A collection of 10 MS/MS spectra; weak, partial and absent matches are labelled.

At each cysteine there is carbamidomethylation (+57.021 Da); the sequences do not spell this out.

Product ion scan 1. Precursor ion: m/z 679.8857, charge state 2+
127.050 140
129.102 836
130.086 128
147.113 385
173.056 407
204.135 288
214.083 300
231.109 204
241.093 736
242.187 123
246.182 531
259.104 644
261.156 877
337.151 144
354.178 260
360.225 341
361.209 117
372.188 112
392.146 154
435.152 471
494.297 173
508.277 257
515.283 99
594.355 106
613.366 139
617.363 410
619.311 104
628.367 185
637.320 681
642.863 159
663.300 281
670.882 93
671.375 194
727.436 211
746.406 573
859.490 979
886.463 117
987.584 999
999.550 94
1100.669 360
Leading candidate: not identified

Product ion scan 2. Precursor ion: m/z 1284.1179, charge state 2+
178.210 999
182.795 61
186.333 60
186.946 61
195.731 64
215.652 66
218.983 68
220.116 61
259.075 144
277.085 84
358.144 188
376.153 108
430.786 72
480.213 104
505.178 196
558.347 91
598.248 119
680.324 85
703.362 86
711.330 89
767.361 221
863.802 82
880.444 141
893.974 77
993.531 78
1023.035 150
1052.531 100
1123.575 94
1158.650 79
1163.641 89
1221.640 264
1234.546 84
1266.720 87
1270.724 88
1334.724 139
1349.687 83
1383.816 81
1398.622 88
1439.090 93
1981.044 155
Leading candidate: unidentified

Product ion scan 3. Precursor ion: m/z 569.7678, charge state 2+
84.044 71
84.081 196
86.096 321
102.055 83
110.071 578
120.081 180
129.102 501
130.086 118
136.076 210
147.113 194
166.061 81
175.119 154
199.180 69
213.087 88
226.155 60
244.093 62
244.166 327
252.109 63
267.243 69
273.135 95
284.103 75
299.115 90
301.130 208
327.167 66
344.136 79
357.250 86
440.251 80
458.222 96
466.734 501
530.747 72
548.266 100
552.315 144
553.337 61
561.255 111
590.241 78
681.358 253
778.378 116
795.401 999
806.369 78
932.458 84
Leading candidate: (ac)-YHNELTYR via the M+1 peak
Confidence: high, 90%
Residues whose order the peaks leave open: L5-Y7
Identified fragments: 175.12 y1 | 552.32 y4 | 681.36 y5 | 795.40 y6 | 932.46 y7 | 466.73 y7++ | 778.38 y6-NH3 | 458.22 y7-NH3++ | 244.09 NE internal | 252.11 HN internal | 84.04 immonium E-H2O | 86.10 immonium L/I | 102.06 immonium E | 110.07 immonium H | 136.08 immonium Y

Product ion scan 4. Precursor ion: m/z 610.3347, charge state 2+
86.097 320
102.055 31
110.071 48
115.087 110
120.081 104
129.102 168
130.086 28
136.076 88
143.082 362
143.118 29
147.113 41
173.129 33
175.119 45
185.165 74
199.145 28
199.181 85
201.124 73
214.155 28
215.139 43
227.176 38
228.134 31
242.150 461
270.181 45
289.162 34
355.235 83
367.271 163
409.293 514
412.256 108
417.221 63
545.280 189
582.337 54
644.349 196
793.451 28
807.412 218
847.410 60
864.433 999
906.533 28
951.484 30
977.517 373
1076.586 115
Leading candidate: (ac)-VVIGYVQQNR via the M+2 peak
Confidence: high, 90%
Residues whose order the peaks leave open: none
Identified fragments: 175.12 y1 | 289.16 y2 | 417.22 y3 | 545.28 y4 | 644.35 y5 | 807.41 y6 | 864.43 y7 | 977.52 y8 | 1076.59 y9 | 847.41 y7-NH3 | 228.13 VQ internal | 270.18 VIG internal | 86.10 immonium L/I | 136.08 immonium Y

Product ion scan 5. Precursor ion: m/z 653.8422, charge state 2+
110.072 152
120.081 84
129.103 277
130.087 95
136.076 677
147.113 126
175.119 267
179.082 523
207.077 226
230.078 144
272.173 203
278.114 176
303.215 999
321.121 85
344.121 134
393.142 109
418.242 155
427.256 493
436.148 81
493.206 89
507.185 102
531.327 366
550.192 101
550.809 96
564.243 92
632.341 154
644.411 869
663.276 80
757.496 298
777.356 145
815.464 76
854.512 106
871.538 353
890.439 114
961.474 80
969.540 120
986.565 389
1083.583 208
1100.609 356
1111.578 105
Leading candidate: (ac)-YNDNIILDKR via the M+1 peak
Confidence: high, 85%
Other contenders: (ac)-YN(deam)DNIILDKR (very low, 5%)
A deamidated peptide is hard to tell from a heavier isotope of the unmodified one.
Residues whose order the peaks leave open: none
Identified fragments, taking the likeliest candidate: 175.12 y1 | 303.22 y2 | 418.24 y3 | 531.33 y4 | 644.41 y5 | 757.50 y6 | 871.54 y7 | 986.57 y8 | 1100.61 y9 | 550.81 y9++ | 854.51 y7-NH3 | 969.54 y8-NH3 | 1083.58 y9-NH3 | 230.08 ND internal | 344.12 NDN internal | 136.08 immonium Y

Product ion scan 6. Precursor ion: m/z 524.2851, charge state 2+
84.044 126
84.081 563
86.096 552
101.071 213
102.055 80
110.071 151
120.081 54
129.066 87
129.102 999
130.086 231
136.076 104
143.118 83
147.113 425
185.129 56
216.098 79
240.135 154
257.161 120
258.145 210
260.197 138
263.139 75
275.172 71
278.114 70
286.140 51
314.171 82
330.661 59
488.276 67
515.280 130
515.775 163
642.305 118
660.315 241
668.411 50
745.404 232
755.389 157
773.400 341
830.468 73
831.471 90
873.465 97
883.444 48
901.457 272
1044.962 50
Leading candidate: not identified

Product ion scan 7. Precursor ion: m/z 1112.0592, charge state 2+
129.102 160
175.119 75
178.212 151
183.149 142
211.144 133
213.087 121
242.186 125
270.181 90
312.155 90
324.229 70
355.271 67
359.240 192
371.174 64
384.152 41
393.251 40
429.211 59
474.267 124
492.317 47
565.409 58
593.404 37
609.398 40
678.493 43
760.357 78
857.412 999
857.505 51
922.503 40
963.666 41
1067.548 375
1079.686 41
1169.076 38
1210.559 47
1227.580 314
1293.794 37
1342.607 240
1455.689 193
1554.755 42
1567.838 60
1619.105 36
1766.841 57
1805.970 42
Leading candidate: not identified

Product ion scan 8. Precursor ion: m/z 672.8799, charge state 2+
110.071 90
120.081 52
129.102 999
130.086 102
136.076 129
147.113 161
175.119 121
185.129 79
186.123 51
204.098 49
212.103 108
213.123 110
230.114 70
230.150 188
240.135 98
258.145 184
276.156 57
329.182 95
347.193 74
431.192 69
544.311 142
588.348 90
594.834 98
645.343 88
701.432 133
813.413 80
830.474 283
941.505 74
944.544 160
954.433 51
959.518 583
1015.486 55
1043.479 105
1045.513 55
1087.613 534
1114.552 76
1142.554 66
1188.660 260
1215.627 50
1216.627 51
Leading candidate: none found

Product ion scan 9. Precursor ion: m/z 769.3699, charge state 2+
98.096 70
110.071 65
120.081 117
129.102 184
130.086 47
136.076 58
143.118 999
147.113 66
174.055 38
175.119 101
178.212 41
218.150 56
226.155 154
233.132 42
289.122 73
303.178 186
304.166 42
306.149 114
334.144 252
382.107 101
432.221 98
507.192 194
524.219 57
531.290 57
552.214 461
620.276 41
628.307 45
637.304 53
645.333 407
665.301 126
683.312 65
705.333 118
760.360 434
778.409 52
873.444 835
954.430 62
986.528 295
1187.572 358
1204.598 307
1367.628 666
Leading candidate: (ac)-N(deam)FVNFLDNLNER
Confidence: high, 85%
Other contenders: (ac)-NFVN(deam)FLDNLNER (very low, 15%)
Positional isomers that this scan does not fully resolve.
Precursor error: +2.8 ppm; Residues whose order the peaks leave open: N1-F5, L9-N10
Identified fragments, taking the likeliest candidate: 175.12 y1 | 304.17 y2 | 531.29 y4 | 645.33 y5 | 760.36 y6 | 873.44 y7 | 665.30 b5 | 628.31 y5-NH3 | 637.30 a5 | 120.08 immonium F

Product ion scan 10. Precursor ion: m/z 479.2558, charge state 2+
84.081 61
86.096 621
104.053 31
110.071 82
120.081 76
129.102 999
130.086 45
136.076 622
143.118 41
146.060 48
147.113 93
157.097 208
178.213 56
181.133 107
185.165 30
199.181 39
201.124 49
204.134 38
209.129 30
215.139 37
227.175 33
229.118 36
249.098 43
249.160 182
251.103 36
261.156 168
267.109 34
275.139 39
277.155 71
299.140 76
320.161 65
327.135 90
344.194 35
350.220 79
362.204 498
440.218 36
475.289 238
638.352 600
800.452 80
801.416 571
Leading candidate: (ac)-IYYITGGK via the M+1 peak
Confidence: high, 90%
Residues whose order the peaks leave open: none
Identified fragments: 147.11 y1 | 204.13 y2 | 261.16 y3 | 362.20 y4 | 475.29 y5 | 638.35 y6 | 801.42 y7 | 129.10 y1-H2O | 130.09 y1-NH3 | 344.19 y4-H2O | 215.14 IT internal | 249.16 YI-CO internal | 277.16 YI internal | 299.14 YY-CO internal | 327.14 YY internal | 440.22 YYI internal | 84.08 immonium K-NH3 | 86.10 immonium L/I | 136.08 immonium Y

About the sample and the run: The sample comes from Borreliella burgdorferi.